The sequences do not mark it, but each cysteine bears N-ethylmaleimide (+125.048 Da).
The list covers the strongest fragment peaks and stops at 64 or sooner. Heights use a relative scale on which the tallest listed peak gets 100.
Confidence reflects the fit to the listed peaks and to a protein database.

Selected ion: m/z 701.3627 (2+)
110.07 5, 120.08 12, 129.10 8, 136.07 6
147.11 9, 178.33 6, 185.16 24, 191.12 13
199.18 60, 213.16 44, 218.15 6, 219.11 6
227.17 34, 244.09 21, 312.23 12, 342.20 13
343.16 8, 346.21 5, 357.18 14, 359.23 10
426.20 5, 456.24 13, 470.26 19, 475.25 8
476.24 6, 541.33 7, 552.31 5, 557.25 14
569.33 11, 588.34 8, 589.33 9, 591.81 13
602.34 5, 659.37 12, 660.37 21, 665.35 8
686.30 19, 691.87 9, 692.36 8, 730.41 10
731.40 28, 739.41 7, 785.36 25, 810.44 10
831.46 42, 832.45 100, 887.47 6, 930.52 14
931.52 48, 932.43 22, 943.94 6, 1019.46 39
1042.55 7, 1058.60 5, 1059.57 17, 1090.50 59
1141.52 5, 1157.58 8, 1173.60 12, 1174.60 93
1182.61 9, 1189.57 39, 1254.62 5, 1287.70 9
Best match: VLVASFVEGCPR
Probability correct: 99%
Alternative assignments: none
Chemical formula: C63H100N16O18S
Monoisotopic mass: 1400.7122 Da
Bonds covered: 7 of 11
Precursor neutral mass: 1400.711 Da
Stretches of unproven order: V1-L2, G9-R12
Peak annotations:
557.25 y_4
686.30 y_5
785.36 y_6
932.43 y_7
1019.46 y_8
1090.50 y_9
1189.57 y_10
213.16 b_2
312.23 b_3
185.16 a_2
692.36 p-H2O++
120.08 imm. F

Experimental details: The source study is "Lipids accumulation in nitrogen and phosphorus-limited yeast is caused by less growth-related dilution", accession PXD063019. Organisms in this study: Yarrowia lipolytica and Rhodotorula toruloides. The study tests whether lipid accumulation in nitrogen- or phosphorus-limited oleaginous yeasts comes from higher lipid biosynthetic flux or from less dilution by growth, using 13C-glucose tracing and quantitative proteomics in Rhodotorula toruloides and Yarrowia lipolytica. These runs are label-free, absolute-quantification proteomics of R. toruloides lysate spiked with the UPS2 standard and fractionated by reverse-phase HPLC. Sample conditions: strain: IFO0880; material: cells; method: label-free data-dependent acquisition, Orbitrap Fusion Lumos. Digest: trypsin. Fragmentation mode: HCD.